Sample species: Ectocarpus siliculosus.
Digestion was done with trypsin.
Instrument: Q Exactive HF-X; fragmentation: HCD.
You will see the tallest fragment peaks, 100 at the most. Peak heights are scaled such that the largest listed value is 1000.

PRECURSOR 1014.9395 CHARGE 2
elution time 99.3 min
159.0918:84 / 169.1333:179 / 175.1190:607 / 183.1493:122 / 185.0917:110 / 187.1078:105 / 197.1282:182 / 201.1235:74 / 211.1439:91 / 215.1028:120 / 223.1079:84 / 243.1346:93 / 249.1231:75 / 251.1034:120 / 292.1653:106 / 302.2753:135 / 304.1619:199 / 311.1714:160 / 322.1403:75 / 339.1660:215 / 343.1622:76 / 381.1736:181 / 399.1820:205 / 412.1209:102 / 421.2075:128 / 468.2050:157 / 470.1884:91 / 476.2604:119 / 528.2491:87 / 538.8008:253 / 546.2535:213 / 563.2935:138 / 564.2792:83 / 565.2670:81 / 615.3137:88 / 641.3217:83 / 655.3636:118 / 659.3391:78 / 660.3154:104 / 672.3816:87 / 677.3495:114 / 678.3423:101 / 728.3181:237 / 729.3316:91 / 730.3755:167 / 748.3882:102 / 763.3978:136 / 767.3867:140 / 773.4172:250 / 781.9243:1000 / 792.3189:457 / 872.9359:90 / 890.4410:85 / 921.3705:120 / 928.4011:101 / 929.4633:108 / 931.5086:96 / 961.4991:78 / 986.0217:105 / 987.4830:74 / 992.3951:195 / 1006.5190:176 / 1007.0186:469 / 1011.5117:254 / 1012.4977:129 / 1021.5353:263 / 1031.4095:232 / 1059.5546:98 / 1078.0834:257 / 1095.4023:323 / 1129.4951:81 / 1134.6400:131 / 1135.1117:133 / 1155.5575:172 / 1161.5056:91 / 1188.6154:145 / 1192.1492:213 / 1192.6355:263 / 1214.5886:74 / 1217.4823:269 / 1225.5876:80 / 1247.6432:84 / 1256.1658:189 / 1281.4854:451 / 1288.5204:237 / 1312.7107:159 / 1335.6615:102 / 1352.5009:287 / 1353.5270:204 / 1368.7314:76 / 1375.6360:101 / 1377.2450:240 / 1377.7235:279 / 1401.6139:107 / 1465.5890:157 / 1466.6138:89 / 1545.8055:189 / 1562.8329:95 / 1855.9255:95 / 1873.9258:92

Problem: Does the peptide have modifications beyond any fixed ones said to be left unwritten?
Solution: Yes, it is modified: oxidation on M14.

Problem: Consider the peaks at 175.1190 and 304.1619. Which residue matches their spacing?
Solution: The distance between the peaks is 129.0429, which fits the residue mass of glutamate (E), 129.0426.

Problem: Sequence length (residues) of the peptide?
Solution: The peptide is 17 residues long.

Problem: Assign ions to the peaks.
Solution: immonium W = 159.0918 | y1 = 175.1190 | a2 = 187.1078 | b2 = 215.1028 | y2 = 304.1619 | b4-H2O = 399.1820 | b5-H2O = 546.2535 | b6-H2O = 659.3391 | b6 = 677.3495 | y6-CH4SO = 728.3181 | b7-H2O = 730.3755 | b7 = 748.3882 | y6 = 792.3189 | y7 = 921.3705 | y8-CH4SO = 928.4011 | y8 = 992.3951 | y9-CH4SO = 1031.4095 | y9 = 1095.4023 | y10-CH4SO = 1217.4823 | y10 = 1281.4854 | y11-CH4SO = 1288.5204 | y12-CH4SO = 1401.6139 | y12 = 1465.5890

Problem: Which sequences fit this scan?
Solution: DVTTFLAWCAEPEM[+15.9949]DER
Chance of being right: 95%
Not ruled out: none found

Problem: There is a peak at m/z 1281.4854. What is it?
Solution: The peak at m/z 1281.4854 is the ion y10, which here means the last 10 residues (WCAEPEMDER), charge 1+.

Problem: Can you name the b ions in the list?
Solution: b2, b6 and b7.

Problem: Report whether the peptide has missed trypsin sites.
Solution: Missed cleavages: none.